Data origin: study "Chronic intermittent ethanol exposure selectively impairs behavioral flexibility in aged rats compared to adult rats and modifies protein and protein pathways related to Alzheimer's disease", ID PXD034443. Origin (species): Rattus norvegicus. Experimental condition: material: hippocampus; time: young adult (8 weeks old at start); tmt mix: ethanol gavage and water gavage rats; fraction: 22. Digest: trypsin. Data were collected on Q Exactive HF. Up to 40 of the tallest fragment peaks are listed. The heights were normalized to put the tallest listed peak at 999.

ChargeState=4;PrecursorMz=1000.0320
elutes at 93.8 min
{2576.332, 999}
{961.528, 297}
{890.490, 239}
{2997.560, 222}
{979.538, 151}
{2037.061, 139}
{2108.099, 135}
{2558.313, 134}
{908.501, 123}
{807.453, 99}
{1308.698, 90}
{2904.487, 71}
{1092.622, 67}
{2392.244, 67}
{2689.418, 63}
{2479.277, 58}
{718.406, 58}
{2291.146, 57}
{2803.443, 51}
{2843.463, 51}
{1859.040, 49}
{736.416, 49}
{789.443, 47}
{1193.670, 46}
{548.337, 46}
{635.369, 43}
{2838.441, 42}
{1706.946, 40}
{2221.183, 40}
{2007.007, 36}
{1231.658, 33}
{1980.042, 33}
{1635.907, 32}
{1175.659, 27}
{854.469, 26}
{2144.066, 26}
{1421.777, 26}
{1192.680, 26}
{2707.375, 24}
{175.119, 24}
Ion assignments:
175.119 → y1
548.337 → b3
635.369 → b4
718.406 → b5-H2O
736.416 → b5
789.443 → b6-H2O
807.453 → b6
890.490 → b7-H2O
908.501 → b7
961.528 → b8-H2O
979.538 → b8
1092.622 → b9
1175.659 → b10-H2O
1193.670 → b10
1308.698 → b11
1421.777 → b12
1635.907 → y11
1706.946 → y12
1980.042 → y15
2037.061 → y16
2108.099 → y17
2221.183 → y18
2392.244 → y20
2479.277 → y21
2558.313 → y22-H2O
2576.332 → y22
2689.418 → y23
Candidate sequences:
  [TMTpro]-SGVSTATAITDIPSGNLAGSGEAGK[TMTpro]LEEVMQELR | firm, 99%
Molecular formula: C157[13C]14H288N42[15N]4O60S | Monoisotopic mass: 3996.0971 Da | Error: +0.5 ppm | Protein: Coronin (Coro1b, G3V940) | Species: Rattus norvegicus | Stretches of unproven order: S1-V3, G15-N16, S20-E22, G24-L33